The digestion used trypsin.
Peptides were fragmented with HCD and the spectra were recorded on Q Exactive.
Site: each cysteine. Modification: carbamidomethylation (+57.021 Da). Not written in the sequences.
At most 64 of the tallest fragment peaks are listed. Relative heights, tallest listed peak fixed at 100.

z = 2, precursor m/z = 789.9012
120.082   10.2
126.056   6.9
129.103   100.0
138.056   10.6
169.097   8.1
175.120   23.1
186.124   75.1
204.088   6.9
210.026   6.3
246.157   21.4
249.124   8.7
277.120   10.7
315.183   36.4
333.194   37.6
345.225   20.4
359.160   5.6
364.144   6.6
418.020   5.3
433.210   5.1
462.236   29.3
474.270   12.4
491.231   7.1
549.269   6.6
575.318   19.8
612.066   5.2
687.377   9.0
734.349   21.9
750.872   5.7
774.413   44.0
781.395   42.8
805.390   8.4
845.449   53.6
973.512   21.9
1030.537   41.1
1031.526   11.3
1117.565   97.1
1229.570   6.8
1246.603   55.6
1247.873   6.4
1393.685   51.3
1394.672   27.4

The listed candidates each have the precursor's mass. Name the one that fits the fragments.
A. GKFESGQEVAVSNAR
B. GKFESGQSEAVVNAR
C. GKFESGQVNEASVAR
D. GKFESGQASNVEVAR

D

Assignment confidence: 99%
Explained peaks: {"y1": 175.120, "y2": 246.157, "y3": 345.225, "y4": 474.270, "y6": 687.377, "y7": 774.413, "y8": 845.449, "y9": 973.512, "y10": 1030.537, "y11": 1117.565, "y12": 1246.603, "y13": 1393.685, "b2": 186.124, "b3": 333.194, "b4": 462.236, "b5": 549.269, "b7": 734.349, "b8": 805.390, "y12-NH3": 1229.570, "b2-NH3": 169.097, "b3-H2O": 315.183, "b7-NH3^2+": 359.160, "prec-NH3^2+": 781.395, "internal FE-CO": 249.124, "internal FE": 277.120, "imm(F)": 120.082}